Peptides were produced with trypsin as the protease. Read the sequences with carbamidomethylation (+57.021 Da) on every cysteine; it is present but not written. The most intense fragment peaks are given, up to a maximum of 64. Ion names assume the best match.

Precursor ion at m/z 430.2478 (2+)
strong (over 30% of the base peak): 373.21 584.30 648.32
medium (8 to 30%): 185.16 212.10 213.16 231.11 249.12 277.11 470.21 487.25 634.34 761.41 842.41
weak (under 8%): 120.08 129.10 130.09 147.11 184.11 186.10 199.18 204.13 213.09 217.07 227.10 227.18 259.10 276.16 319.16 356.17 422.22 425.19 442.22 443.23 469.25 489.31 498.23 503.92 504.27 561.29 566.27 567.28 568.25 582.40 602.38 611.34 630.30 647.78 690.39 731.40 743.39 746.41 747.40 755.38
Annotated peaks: 147.11 y1, 319.16 y3, 561.29 y5, 731.40 y7, 129.10 y1-H2O, 130.09 y1-NH3
Top candidate: KAVELGDK
ID confidence: probable, 90%
Other contenders: none close
Modified residues: none
Matched intensity: 4%
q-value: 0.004
Residues the ladder does not order: A2-V3, E4-L5, G6-D7